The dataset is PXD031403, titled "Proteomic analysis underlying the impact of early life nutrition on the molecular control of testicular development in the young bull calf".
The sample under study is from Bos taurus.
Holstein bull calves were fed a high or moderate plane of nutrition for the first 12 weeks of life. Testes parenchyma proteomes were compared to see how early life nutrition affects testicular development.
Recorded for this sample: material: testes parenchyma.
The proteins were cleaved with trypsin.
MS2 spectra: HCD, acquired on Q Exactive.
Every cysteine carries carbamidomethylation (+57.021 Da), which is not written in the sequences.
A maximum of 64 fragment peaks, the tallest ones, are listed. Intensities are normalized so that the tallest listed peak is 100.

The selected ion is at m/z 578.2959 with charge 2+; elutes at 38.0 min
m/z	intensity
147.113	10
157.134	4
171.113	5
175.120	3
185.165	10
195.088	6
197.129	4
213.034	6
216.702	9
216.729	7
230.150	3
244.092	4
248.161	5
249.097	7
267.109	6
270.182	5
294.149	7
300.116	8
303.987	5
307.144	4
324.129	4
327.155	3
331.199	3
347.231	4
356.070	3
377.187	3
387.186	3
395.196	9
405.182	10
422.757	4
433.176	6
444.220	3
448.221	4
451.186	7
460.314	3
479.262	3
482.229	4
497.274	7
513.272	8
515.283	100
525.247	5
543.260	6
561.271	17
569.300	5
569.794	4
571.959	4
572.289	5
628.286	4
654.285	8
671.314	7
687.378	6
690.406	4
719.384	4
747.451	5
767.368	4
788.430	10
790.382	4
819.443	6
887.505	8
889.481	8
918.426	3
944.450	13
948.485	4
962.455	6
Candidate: EHGIAVLECK
Estimated probability: 90%
Modifications: only the fixed ones; Elemental formula: C49H82N14O16S; Monoisotopic mass: 1154.5754 Da; Share of listed intensity explained: 9%; Bond coverage: 5 of 9; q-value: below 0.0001; Species: Bos taurus; Order not fixed by the main ion series: E1-H2, A5-E8
What each peak is: 147.113 y1, 249.097 b2-H2O, 267.109 b2, 307.144 y2, 324.129 b3, 719.384 y6, 889.481 y8
Probable second peptide in the scan: QERQELEETEIVTK (3+, m/z 577.96): 248.161 y2, 347.231 y3, 460.314 y4, 671.314 b5, 690.406 y6, 819.443 y7, 948.485 y8